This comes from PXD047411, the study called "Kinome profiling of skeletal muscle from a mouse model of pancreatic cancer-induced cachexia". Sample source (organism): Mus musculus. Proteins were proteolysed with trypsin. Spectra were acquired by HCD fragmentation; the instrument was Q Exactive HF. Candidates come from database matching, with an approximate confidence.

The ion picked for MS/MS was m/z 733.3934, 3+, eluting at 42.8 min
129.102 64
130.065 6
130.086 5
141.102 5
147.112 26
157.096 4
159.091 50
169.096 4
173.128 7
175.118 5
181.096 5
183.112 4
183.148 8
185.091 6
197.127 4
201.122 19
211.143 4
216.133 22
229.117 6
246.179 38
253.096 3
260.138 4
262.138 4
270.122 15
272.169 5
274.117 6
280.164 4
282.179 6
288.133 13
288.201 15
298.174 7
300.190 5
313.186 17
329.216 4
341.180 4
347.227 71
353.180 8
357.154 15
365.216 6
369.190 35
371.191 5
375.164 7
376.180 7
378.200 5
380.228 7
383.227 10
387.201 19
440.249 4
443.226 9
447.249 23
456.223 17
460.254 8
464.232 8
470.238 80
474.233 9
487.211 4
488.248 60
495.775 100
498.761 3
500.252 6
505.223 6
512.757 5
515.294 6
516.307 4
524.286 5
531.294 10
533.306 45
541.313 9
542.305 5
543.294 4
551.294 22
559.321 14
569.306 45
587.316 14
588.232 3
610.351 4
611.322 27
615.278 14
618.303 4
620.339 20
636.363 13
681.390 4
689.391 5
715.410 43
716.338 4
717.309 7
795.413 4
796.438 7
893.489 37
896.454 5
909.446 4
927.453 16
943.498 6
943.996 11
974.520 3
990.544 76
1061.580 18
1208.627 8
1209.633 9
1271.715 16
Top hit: PSKPTVAMDPIAPPGKPQNPR
Confidence: very high
Mods: none | Formula: C97H160N28O28S | Theoretical neutral mass: 2197.1678 Da | Error: -4.3 ppm | Backbone bonds with an ion: 13 of 20 | From protein: Titin (Ttn, A2ASS6) | Protein positions: 31809-31829 | Neutral mass: 2197.158 Da
Assignments: 495.775 y9^2, 990.544 y9, 533.306 internal PIAPPG, 893.489 y8, 369.190 y3-NH3, 611.322 y5, 447.249 y8^2, 1061.580 y10, 313.186 b3, 927.453 b9, 1271.715 y12, 615.278 internal PTVAMD, 636.363 y12^2, 943.996 y18^2 isotope, 531.294 y10^2, 1209.633 b12 isotope, 464.232 b9^2, 1208.627 b12, 796.438 y7, 298.174 internal PTV, 380.228 internal PPGK, 282.179 internal PIA, 500.252 internal PTVAM, 943.498 y18^2, 185.091 b2, 512.757 b10^2, 175.118 y1, 272.169 y2, 681.390 b7, 610.351 b6, 909.446 b9-H2O, 280.164 internal PTV-H2O, 157.096 b3^2